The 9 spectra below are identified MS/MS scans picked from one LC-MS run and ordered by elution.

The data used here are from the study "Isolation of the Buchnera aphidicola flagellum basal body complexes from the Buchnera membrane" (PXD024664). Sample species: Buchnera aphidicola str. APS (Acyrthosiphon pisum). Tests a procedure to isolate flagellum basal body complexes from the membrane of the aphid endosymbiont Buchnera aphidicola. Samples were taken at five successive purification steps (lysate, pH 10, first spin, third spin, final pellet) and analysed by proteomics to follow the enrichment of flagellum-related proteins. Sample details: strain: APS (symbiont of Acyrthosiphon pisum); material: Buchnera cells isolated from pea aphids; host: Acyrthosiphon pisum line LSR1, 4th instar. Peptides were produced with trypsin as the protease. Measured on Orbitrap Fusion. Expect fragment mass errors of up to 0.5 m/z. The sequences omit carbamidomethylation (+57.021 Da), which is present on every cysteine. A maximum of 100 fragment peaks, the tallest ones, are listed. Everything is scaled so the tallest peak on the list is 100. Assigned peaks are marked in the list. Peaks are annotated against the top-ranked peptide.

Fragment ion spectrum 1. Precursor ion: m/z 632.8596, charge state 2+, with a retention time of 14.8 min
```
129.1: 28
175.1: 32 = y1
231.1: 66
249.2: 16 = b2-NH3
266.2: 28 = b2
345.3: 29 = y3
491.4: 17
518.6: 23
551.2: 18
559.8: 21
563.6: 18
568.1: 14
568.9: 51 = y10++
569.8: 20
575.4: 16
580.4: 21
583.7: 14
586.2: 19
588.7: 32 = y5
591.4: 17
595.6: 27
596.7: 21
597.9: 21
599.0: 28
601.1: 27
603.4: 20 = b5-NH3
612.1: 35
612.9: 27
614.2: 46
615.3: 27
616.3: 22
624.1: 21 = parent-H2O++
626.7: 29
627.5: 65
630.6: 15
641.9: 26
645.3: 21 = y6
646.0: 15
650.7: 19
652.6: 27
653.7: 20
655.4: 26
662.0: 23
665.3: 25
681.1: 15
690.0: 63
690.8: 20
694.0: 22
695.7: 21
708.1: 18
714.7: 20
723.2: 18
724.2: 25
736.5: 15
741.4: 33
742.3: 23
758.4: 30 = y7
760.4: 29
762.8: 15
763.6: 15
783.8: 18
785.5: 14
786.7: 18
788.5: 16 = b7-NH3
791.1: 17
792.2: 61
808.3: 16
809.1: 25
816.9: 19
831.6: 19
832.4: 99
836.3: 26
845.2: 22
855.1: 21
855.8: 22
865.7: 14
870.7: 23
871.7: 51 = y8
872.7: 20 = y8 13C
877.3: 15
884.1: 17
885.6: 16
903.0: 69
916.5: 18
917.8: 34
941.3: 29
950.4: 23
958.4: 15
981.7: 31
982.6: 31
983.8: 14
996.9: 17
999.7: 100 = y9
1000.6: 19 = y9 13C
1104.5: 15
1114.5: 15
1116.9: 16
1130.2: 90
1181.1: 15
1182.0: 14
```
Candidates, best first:
1. KHQLIGQDIGR - confident
Elemental formula: C54H93N19O16; Calculated monoisotopic mass: 1263.7048 Da; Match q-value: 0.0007; Neutral mass: 1263.705 Da; Order not fixed by the main ion series: Q7-D8, I9-G10

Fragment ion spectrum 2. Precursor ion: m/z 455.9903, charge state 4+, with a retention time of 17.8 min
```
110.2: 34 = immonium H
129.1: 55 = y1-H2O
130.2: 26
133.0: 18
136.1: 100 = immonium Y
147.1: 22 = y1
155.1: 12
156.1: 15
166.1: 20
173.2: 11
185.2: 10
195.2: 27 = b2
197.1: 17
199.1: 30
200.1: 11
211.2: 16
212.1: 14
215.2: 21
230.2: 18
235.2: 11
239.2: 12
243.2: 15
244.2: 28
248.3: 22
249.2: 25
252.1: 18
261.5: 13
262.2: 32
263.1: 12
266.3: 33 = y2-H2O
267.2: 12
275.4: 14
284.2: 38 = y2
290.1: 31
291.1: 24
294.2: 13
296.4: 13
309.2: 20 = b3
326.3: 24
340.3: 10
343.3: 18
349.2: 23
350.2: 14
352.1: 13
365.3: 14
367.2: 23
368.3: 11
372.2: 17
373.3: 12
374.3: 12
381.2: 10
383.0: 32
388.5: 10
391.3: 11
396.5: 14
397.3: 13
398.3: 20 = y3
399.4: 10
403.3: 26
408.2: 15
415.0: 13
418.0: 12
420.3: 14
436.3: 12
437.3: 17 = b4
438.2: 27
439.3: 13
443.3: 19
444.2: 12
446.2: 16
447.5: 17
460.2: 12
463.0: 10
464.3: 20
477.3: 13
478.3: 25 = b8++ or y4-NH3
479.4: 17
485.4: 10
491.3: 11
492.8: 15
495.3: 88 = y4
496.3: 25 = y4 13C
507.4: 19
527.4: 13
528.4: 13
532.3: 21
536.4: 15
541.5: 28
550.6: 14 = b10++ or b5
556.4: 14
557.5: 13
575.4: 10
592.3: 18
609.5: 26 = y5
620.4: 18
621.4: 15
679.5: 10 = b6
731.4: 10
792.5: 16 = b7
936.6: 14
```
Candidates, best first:
1. HGNKLELYGSINPNHK - confident
Elemental formula: C80H125N25O24; Calculated monoisotopic mass: 1819.9329 Da; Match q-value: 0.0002; Neutral mass: 1819.932 Da; Order not fixed by the main ion series: H1-G2, L5-E6, Y8-I11

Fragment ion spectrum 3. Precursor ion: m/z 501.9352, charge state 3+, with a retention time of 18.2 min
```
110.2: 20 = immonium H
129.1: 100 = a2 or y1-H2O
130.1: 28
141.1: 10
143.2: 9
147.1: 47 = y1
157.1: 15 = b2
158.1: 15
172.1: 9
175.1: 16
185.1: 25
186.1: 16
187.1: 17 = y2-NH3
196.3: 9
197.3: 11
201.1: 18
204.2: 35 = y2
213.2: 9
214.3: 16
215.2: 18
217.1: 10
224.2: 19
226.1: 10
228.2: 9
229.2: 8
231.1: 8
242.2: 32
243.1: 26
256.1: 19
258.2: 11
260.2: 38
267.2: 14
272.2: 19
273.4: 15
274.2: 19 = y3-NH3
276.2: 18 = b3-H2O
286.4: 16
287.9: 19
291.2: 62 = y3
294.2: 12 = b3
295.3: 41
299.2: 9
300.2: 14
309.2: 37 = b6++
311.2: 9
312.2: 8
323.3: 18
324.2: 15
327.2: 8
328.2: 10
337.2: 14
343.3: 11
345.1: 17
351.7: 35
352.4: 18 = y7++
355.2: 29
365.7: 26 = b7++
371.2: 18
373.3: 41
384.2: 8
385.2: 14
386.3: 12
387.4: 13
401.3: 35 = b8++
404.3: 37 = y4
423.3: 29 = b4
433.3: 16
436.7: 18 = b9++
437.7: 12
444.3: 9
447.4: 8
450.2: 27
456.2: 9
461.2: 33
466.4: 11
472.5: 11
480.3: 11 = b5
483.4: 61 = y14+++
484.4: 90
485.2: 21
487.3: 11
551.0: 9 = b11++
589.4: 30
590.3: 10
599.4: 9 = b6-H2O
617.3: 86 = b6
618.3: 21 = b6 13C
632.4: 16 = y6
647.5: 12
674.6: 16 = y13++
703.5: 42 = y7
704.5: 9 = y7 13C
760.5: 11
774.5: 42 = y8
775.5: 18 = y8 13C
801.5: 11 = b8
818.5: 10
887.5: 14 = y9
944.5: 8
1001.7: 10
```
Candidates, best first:
1. GVHEGHIAAEVISGK - confident
Elemental formula: C65H106N20O21; Calculated monoisotopic mass: 1502.7841 Da; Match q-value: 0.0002; Neutral mass: 1502.784 Da; Order not fixed by the main ion series: E10-V11

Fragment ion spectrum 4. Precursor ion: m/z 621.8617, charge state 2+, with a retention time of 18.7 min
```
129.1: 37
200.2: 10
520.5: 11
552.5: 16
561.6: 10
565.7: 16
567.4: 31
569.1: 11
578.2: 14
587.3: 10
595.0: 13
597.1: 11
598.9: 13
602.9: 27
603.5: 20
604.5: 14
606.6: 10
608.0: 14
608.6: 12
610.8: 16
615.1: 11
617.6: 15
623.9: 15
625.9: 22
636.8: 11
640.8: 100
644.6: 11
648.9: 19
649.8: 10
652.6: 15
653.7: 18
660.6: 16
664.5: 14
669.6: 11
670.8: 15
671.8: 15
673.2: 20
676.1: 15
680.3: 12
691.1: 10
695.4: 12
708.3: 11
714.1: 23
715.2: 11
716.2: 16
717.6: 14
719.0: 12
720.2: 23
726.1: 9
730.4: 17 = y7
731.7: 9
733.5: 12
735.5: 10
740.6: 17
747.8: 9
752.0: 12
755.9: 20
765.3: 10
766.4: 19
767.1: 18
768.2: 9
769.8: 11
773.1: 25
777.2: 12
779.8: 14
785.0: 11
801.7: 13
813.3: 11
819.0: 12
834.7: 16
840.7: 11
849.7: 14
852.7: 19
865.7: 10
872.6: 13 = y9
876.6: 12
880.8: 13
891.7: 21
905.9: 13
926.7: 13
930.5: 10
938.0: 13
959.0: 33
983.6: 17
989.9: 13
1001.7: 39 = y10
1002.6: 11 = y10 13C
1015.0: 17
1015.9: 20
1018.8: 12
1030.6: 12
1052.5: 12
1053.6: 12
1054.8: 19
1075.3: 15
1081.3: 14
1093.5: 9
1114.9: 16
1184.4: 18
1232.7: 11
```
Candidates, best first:
1. KIEAAGLQVTGR - probable
Elemental formula: C53H95N17O17; Calculated monoisotopic mass: 1241.7092 Da; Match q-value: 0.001; Neutral mass: 1241.709 Da; Order not fixed by the main ion series: K1-I2, G6-R12

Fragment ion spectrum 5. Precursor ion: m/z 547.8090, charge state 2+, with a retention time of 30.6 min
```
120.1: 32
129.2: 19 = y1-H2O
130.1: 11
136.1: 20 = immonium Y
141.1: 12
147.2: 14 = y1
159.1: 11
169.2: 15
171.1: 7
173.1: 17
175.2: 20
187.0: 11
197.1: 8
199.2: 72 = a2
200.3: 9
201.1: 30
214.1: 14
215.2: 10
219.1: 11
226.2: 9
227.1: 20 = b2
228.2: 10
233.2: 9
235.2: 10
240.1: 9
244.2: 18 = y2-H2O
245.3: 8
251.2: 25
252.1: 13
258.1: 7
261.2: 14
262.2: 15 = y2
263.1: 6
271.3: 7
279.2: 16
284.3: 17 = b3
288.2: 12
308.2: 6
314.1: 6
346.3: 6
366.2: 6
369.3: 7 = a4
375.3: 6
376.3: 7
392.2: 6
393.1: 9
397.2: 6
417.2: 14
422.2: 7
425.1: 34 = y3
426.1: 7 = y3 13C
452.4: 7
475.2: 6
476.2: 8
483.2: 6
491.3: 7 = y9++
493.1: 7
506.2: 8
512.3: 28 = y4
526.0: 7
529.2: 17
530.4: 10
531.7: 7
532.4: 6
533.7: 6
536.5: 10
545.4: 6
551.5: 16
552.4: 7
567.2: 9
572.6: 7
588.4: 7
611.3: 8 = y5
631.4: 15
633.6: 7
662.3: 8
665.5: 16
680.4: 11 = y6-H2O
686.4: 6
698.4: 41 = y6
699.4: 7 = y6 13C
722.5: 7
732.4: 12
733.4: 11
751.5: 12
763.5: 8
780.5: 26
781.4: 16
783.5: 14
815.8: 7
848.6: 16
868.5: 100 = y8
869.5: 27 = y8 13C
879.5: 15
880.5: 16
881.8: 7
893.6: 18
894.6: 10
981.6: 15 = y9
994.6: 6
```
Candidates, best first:
1. IIGISVSYDK - confident
Elemental formula: C50H83N11O16; Calculated monoisotopic mass: 1093.6019 Da; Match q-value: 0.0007; Neutral mass: 1093.603 Da; Order not fixed by the main ion series: none

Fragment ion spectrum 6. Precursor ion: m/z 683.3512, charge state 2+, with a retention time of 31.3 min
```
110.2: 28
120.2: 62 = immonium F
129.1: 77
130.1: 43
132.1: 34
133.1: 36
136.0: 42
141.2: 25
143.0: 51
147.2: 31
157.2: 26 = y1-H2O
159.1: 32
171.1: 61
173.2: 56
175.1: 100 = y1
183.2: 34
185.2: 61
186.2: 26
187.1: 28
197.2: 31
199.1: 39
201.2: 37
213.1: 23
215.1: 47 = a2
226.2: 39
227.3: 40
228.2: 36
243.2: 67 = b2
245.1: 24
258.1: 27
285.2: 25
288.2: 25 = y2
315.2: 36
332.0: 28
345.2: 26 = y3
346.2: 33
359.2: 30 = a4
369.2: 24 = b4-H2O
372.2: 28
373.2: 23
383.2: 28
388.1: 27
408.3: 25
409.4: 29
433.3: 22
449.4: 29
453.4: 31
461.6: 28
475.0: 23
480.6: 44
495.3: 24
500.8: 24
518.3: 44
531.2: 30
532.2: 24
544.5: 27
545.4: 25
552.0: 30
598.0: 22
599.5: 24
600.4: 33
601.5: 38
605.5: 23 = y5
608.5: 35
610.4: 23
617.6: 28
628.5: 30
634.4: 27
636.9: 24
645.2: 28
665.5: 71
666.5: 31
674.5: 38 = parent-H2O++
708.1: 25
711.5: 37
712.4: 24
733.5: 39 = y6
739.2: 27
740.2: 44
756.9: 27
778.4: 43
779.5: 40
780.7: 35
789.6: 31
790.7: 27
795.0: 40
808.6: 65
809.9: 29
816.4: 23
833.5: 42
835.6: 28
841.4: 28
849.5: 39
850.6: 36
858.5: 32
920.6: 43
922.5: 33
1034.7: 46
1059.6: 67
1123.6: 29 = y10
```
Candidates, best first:
1. NQGSVM(+15.99)QFIGIR - probable
Elemental formula: C58H96N18O18S; Calculated monoisotopic mass: 1364.6871 Da; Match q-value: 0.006; Neutral mass: 1364.688 Da; Order not fixed by the main ion series: N1-Q2, G3-M6, F8-I9

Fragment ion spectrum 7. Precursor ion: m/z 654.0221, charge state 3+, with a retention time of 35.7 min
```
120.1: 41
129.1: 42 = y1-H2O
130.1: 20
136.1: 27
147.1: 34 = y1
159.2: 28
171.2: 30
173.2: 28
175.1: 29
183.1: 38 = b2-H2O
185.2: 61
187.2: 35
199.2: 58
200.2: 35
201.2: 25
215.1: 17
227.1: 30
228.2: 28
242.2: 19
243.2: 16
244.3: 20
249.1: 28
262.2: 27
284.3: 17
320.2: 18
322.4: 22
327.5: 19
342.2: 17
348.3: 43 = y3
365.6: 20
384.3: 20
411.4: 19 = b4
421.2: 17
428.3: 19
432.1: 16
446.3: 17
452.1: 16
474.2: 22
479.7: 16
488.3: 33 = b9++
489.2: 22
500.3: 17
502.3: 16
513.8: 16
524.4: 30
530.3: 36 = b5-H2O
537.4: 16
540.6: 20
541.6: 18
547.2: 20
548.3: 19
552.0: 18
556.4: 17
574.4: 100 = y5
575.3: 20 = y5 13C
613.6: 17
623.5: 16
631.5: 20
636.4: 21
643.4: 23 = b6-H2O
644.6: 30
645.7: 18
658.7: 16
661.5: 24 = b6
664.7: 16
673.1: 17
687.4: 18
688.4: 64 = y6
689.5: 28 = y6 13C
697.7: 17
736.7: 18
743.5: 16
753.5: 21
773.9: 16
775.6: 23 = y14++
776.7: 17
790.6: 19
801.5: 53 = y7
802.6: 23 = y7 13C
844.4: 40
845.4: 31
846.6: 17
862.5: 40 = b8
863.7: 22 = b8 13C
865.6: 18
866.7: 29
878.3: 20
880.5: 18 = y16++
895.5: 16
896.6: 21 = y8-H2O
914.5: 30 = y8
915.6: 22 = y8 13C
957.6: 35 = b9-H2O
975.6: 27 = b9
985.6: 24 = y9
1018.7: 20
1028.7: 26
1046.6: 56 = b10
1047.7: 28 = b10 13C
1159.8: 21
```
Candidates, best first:
1. EAPIHISNIAILNPESNK - confident
Elemental formula: C86H142N24O28; Calculated monoisotopic mass: 1959.0425 Da; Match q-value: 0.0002; Neutral mass: 1959.044 Da; Order not fixed by the main ion series: E1-A2, P3-I4, H5-I6, S7-N8, P14-E15, S16-N17

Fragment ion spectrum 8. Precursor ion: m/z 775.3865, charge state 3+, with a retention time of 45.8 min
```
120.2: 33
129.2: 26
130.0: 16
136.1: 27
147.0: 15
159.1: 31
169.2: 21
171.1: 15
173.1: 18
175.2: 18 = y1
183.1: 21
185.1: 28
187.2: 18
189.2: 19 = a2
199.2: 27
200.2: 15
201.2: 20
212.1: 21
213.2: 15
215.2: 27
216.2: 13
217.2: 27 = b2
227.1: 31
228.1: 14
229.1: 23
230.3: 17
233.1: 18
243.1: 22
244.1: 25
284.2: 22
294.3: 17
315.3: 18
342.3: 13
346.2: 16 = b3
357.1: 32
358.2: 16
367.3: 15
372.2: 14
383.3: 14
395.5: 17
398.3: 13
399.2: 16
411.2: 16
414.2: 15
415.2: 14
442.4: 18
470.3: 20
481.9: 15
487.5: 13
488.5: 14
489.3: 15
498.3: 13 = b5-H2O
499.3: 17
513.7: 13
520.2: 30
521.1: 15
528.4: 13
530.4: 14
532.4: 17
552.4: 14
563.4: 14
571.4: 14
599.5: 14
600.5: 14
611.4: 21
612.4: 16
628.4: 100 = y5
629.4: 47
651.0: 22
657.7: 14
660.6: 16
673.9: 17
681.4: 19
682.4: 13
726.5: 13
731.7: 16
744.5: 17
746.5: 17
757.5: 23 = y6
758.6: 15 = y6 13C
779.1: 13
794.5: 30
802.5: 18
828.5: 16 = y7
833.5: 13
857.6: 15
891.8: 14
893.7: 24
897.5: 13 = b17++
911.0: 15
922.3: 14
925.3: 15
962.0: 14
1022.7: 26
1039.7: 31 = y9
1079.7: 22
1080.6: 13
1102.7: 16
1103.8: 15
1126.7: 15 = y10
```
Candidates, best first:
1. SEELGLDLVEISPNAEPPVCR - confident
Elemental formula: C99H162N26O36S; Calculated monoisotopic mass: 2323.1366 Da; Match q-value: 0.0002; Neutral mass: 2323.138 Da; Order not fixed by the main ion series: S1-E2, L4-I11, P13-N14, P18-C20

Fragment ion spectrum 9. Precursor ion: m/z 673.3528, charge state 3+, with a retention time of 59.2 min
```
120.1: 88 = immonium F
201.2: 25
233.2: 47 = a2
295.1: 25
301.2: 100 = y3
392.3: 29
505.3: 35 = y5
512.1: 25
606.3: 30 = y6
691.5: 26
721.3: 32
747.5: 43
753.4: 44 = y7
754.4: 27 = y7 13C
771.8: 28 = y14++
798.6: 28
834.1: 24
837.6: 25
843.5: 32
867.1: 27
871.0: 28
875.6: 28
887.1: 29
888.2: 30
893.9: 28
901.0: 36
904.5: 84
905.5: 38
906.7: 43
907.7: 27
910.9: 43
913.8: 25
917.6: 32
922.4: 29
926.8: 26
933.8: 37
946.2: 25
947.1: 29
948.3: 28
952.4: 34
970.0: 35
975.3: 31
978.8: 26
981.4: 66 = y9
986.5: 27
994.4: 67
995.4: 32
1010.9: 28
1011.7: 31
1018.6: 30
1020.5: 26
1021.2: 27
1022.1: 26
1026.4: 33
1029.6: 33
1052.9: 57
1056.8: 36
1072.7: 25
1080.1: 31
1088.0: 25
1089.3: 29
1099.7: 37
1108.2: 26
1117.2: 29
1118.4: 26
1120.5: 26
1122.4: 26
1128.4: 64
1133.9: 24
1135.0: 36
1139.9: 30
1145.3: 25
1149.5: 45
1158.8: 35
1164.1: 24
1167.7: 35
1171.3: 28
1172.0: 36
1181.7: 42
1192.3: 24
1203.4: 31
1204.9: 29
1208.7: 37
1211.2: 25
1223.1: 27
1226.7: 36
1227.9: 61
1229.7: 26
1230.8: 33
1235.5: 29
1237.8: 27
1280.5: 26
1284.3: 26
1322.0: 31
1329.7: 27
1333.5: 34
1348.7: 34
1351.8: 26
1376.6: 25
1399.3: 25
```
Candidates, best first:
1. FLSQPFFVAEVFTGFPGK - probable
Elemental formula: C101H140N20O24; Calculated monoisotopic mass: 2017.0349 Da; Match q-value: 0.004; Neutral mass: 2017.037 Da; Order not fixed by the main ion series: F1-Q4, P5-A9, E10-V11, G14-F15, P16-K18